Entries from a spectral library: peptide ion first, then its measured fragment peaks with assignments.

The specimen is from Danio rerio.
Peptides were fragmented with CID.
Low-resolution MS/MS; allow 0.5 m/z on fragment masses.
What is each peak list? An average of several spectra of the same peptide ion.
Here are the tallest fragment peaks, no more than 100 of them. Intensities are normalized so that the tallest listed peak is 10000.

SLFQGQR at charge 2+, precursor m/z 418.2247
BEGIN PEAKS
120.00|337 "immonium F"
172.40|573
173.00|3149 "a2"
174.20|314
175.00|495
201.00|2686 "b2"
202.00|309
276.20|1182
277.20|521
300.60|422
301.20|306
303.20|2074 "y2"
309.80|713
318.20|7476 "y5^2+"
318.80|2534
319.20|377
319.80|577
348.20|1664 "b3"
349.20|431
353.40|315
356.60|281
360.20|3740 "y3"
361.20|506 "y3 M+1"
366.80|314
369.20|458
373.20|356
376.20|307
378.40|264
380.20|519
385.60|264
387.20|611
390.40|252
391.80|573
392.20|263
393.80|617
394.80|929
395.20|371
395.60|683
396.20|543
399.20|428
401.40|2620
402.40|811
403.20|447
403.60|579
406.80|505
407.80|952
408.80|555
409.40|694
409.80|1564
410.20|836
410.80|367
411.20|389
411.60|719
412.20|1030
413.20|1024
414.00|835
414.40|591
416.20|557
421.20|1337
458.20|322 "b4-18"
469.20|273
471.40|487
476.20|1029 "b4"
477.20|812
480.60|298
488.40|3301 "y4"
489.20|802 "y4 M+1"
490.20|260
505.40|341
507.80|316
519.00|378
525.60|481
533.40|402 "b5"
534.20|341
618.40|428
635.40|10000 "y5"
636.40|3298 "y5 M+1"
637.40|755
644.40|231
655.40|327
END PEAKS
Chance of being right: 0.98

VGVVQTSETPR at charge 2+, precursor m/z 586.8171
BEGIN PEAKS
210.60|750
227.80|454
254.80|630
255.80|933 "b3"
271.80|1573 "y2"
272.80|406
327.00|1389 "a4"
328.00|558
329.00|503
355.00|1200 "b4"
367.00|394
373.00|3438 "y3"
374.00|734 "y3 M+1"
409.40|652
426.60|442
438.00|476
441.40|543
450.00|930
450.60|437
451.00|456
459.00|850 "y8^2+"
466.00|738
473.80|345
483.00|1311 "b5"
484.00|400
497.00|277
502.00|1415 "y4"
503.00|616 "y4 M+1"
508.60|503
509.00|695
518.00|702
527.60|324
528.00|553
537.00|540
542.00|483
542.40|472
545.00|373
548.00|519
549.20|447
550.40|452
552.80|312
556.00|601
556.40|321
559.00|430
560.20|598
561.00|480
564.60|486
565.60|692
566.00|722
567.20|815 "b6-17"
568.00|570
568.60|1285
569.00|1159
569.60|1023
570.00|663
571.20|644
571.60|465
576.00|825
577.00|473
577.60|10000 "precursor-18^2+"
578.00|6958
578.60|2632
579.00|1329
579.60|995
580.00|512
584.00|721
584.40|1184
589.00|1142 "y5"
606.00|622
607.00|661
608.00|2267
609.40|533
653.00|409
654.20|437 "b7-17"
671.80|453
672.20|547
690.20|4019 "y6"
691.20|1456 "y6 M+1"
692.20|471
764.20|341
782.20|1079 "b8-18"
783.20|641
784.20|552
799.60|834
800.20|2083 "b8"
801.20|1189 "b8 M+1"
802.20|444
802.60|311
818.20|3984 "y7"
819.20|1785 "y7 M+1"
820.20|769
865.20|443
883.20|853 "b9-18"
883.80|595
884.20|723
900.40|342
901.20|723 "b9"
902.20|738
917.20|2124 "y8"
918.20|988 "y8 M+1"
END PEAKS
Chance of being right: 0.99

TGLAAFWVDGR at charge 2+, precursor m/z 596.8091
BEGIN PEAKS
227.20|559
232.00|2869 "y2"
233.00|684
256.00|317
272.00|1100 "b3"
273.00|616
284.20|319
298.00|648
301.40|354
315.20|771 "a4"
325.20|519 "b4-18"
343.20|1041 "b4"
344.00|376
347.20|2338 "y3"
348.00|681
368.20|891
369.20|605
386.20|1094 "a5"
390.20|416 "y6^2+"
396.20|4006 "b5-18"
397.20|1120 "b5-18 M+1"
413.40|349
414.20|1644 "b5"
415.20|782
446.20|4246 "y4"
447.20|727 "y4 M+1"
448.20|412
509.40|917
510.00|613
511.80|355
517.20|452
517.80|715
518.40|385
533.20|441
534.40|318
540.40|343
543.40|3638
544.40|1178
561.40|1722 "b6"
562.20|878
563.20|321
578.20|560
578.80|946
579.40|461
587.80|2947 "precursor-18^2+"
588.40|1011
588.80|1010
589.40|754
589.80|1098
600.00|537
614.20|499 "y5-18"
632.40|8652 "y5"
633.40|2437 "y5 M+1"
634.20|646
646.60|302
679.60|549
717.40|410
719.60|423
729.40|1824 "b7-18"
730.40|871 "b7-18 M+1"
747.40|1277 "b7"
748.40|487 "b7 M+1"
768.60|378
779.40|10000 "y6"
780.40|4668 "y6 M+1"
781.40|1425
782.20|404
818.40|490 "a8"
828.60|646
829.60|528
832.60|347
846.40|1165 "b8"
847.00|953
847.60|768
850.40|4509 "y7"
851.40|2546 "y7 M+1"
852.40|663
877.60|298
921.40|2534 "y8"
922.40|1636 "y8 M+1"
923.40|1027
961.40|1532 "b9"
962.60|810 "b9 M+1"
963.40|593
END PEAKS
Chance of being right: 0.99

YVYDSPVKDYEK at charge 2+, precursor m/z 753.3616
BEGIN PEAKS
235.20|1541 "a2"
236.20|1180
263.00|2072
276.00|1512
326.40|1109
353.20|1526
377.40|1111
381.40|1296
426.20|1361 "b3"
430.20|1495
439.20|5454 "y3"
440.20|2382
440.80|1143
465.80|1306
483.20|4563 "y8^2+"
483.80|2837
484.40|1026
509.60|1181
541.20|990 "b4"
554.40|2118 "y4"
555.20|1813
613.20|1425
613.80|2230
614.40|1832
622.40|10000 "y10^2+"
623.00|4600
628.40|1569 "b5"
628.80|1006
672.40|1271
682.40|2366 "y5"
684.00|3672
689.40|1462
690.00|3174
691.00|1144
700.00|1420
700.40|1143
701.40|1168
702.00|1056
705.60|2166
716.40|1509
717.00|1967
726.80|982
731.20|1500
732.00|1332
732.40|1227
733.40|1737
735.40|2021
735.80|1692
736.40|1189
740.40|1306
742.20|1699
743.00|1991
744.40|4260 "precursor-18^2+"
744.80|3567
745.40|1895
745.80|2074
746.40|2664
746.80|1255
747.40|1489
788.40|1242
805.80|1860
808.40|1282
812.20|1659
819.40|1715
824.20|1331
838.40|967
860.60|1436
878.60|5566 "y7"
879.60|2209 "y7 M+1"
880.40|1797
889.40|1752
901.40|1349
917.20|1320
935.40|2477
938.40|1425
947.40|1057
965.60|7852 "y8"
966.60|2935 "y8 M+1"
967.60|2249
968.60|1697
1049.40|2122
1049.80|1191
1050.80|1254
1067.00|1851
1067.60|3855 "b9"
1068.60|2500 "b9 M+1"
1069.80|1572
1080.60|2644 "y9"
1081.60|1779 "y9 M+1"
1082.40|1379
1098.40|1681
1225.60|1534 "y10-18"
1226.60|1221
1230.80|1136
1232.00|902
1243.60|2847 "y10"
1244.60|2556 "y10 M+1"
1341.60|1054
1359.60|2915 "b11"
1360.60|1685 "b11 M+1"
END PEAKS
Chance of being right: 0.99